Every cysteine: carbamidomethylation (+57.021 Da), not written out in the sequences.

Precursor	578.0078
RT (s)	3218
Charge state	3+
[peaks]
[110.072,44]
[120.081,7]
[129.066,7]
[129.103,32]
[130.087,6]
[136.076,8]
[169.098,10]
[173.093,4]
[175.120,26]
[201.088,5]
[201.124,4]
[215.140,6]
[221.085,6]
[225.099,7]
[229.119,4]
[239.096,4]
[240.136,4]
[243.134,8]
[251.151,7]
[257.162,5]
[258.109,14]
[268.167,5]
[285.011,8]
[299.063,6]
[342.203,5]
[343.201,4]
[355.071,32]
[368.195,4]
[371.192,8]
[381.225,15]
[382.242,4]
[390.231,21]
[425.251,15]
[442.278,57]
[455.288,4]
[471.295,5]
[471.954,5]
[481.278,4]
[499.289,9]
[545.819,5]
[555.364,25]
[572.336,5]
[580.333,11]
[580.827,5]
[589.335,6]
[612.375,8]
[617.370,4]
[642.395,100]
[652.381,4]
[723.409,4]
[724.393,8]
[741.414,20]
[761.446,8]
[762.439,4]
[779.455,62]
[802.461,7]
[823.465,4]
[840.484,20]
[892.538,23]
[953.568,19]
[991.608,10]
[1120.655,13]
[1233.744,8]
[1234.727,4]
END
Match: KGAEILEVLHSLPAVR, probability 99%
Theoretical neutral mass: 1731.0043 Da; Matched intensity: 84%; Source protein: 26S proteasome non-ATPase regulatory subunit 6 (PSMD6, Q15008); Measured neutral mass: 1731.002 Da; Residues whose order the peaks leave open: G2-A3, E4-I5, P13-V15
Interpreted peaks: 175.120: y1, 442.278: y4, 555.364: y5, 642.395: y6, 779.455: y7, 390.231: y7++, 892.538: y8, 991.608: y9, 1120.655: y10, 1233.744: y11, 617.370: y11++, 802.461: y15++, 257.162: b3, 499.289: b5, 612.375: b6, 741.414: b7, 840.484: b8, 953.568: b9, 545.819: b10++, 589.335: b11++, 425.251: y4-NH3, 761.446: y7-H2O, 381.225: y7-H2O++, 169.098: b2-NH3, 240.136: b3-NH3, 368.195: b4-H2O, 481.278: b5-H2O, 723.409: b7-H2O, 724.393: b7-NH3, 823.465: b8-NH3, 580.333: b11-H2O++, 580.827: b11-NH3++, 471.295: a5, 572.336: parent-NH3+++, 129.066: internal GA, 173.093: internal AE-CO, 201.088: internal AE, 201.124: internal SL, 215.140: internal EI-CO, 225.099: internal HS, 229.119: internal EV, 243.134: internal EI, 251.151: internal LH, 258.109: internal GAE, 268.167: internal PAV, 342.203: internal LEV, 371.192: internal GAEI, 455.288: internal ILEV, 110.072: imm(H)

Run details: Organism: Homo sapiens. Fragmentation was done with HCD.